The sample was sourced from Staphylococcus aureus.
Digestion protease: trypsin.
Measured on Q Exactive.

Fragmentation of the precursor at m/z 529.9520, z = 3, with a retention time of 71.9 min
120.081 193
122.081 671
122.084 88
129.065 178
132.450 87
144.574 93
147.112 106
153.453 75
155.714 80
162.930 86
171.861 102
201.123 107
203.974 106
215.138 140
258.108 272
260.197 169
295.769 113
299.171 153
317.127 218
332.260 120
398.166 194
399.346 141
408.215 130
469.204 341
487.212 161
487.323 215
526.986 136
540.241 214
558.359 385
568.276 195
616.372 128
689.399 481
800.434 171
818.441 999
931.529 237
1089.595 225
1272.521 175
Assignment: GAEAAVSAIEMANLLK
Confidence: 99%
Mods: none; Chemical formula: C68H118N18O23S; Error: +0.2 ppm; Share of listed intensity explained: 52%; Backbone bonds with an ion: 10 of 15; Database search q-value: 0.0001; From protein: 6,7-dimethyl-8-ribityllumazine synthase (ribH, P0C600); Location: 135-150; Species: Staphylococcus aureus; Neutral mass: 1586.834 Da; Residues the ladder does not order: G1-A2, A4-V6, S7-A8, N13-L14
Annotation: [(818.441, "y7+"), (689.399, "y6+"), (558.359, "y5+"), (258.108, "b3+"), (931.529, "y8+"), (1089.595, "y10+"), (317.127, "int(MAN)"), (487.323, "y4+"), (568.276, "b7-H2O+"), (129.065, "b2+"), (800.434, "y7-H2O+"), (260.197, "y2+"), (299.171, "int(ANL)"), (147.112, "y1+")]